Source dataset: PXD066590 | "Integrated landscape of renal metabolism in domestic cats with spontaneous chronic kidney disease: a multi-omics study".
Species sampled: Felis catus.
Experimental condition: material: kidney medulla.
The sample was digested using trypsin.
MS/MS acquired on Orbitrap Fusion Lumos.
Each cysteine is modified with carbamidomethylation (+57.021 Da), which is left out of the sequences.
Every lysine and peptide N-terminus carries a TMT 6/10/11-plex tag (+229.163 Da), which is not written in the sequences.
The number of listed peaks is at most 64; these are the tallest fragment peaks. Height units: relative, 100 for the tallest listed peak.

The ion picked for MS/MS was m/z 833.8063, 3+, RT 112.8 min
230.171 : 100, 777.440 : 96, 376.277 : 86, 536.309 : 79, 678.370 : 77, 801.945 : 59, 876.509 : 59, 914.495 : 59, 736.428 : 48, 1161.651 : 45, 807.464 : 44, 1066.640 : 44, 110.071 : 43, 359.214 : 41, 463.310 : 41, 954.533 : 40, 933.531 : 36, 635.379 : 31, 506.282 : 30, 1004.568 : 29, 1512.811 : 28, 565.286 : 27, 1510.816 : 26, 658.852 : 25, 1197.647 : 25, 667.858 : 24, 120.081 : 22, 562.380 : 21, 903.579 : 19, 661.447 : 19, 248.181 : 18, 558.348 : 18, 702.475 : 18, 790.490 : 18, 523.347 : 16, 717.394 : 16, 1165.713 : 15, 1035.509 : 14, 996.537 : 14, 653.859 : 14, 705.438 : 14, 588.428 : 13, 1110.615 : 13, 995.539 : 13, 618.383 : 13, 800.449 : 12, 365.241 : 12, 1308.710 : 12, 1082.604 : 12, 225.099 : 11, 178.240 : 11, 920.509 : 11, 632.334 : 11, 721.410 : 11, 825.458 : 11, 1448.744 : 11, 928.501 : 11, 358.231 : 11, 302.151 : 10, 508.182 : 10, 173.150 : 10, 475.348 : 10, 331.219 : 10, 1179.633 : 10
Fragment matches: immonium H (110.071), intact tag (230.171), b1 (358.231), y1 (376.277), y2 (463.310), b3 (558.348), y3 (562.380), b11-H2O++ (658.852), y4 (661.447), b11++ (667.858), b12++ (717.394), y11-NH3++ (736.428), y5 (790.490), b6 (800.449), y6 (903.579), b7 (914.495), y7 (1066.640), b9 (1110.615), y8 (1165.713), b10-H2O (1179.633), b10 (1197.647)
Top hit: QLSGGQNPVSHVYLEVVSK [0.99]
Elemental formula: C106[13C]8H185N27[15N]2O33
Calculated mass: 2498.3899 Da
Precursor error: +2.9 ppm
Explained intensity: 38%
Backbone bonds with an ion: 14 of 18
Protein: Complement C5 (C5, A0ABI7X0N2)
Protein positions: 91-109
Precursor neutral mass: 2498.397 Da
Residues the ladder does not order: L2-S3, G4-Q6, P8-V9
Likely co-fragmented peptide: DGYLVVGAGNNQQFATVCK (3+), giving y2 (536.309), b3 (565.286), y3 (635.379), b4 (678.370), b5 (777.440), y5 (807.464), b6 (876.509), b7 (933.531), y6 (954.533), b8 (1004.568)